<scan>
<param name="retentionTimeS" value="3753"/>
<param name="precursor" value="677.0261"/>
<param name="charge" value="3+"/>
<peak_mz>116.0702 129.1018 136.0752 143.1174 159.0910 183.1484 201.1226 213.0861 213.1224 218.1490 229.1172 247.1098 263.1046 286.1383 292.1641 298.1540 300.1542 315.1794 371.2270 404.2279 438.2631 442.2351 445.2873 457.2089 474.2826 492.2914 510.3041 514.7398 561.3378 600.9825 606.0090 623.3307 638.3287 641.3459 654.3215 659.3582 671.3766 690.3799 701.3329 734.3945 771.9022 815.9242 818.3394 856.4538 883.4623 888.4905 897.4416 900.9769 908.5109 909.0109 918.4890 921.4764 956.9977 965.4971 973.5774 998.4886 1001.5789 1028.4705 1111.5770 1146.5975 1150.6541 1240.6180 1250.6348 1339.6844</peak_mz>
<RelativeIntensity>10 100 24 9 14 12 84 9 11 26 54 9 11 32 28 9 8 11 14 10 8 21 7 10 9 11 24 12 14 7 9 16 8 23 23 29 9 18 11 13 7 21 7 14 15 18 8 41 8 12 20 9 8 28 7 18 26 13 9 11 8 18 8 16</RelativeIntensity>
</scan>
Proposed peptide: VEGIYKVEIDTKSYWKA
Confidence: confident
PTMs: none
Theoretical neutral mass: 2028.0568 Da
Precursor error: -0.2 ppm
Cleavages seen: 13 of 16
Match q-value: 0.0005
Order not shown by the fragments: T11-K12, S13-Y14, K16-A17
Explained peaks:
218.1490: y2
404.2279: y3
654.3215: y5
883.4623: y7
442.2351: y7^2+
998.4886: y8
1111.5770: y9
1240.6180: y10
1339.6844: y11
734.3945: y12^2+
815.9242: y13^2+
900.9769: y15^2+
600.9825: y15^3+
965.4971: y16^2+
229.1172: b2
286.1383: b3
690.3799: b6
918.4890: b8
1146.5975: b10
201.1226: a2
292.1641: internal-YK
300.1542: internal-EGI
315.1794: internal-WK
136.0752: Imm-Y
159.0910: Imm-W

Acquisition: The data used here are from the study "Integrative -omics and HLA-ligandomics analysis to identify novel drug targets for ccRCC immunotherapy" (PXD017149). The biological material was derived from Homo sapiens. Recorded for this sample: material: tumor tissue; clinical group: clear cell renal cell carcinoma; extract: HLA class II peptides (Tü39 and L243 immunoprecipitation). The experiment did not involve protease digestion of the sample. MS/MS on LTQ Orbitrap, fragmentation by HCD.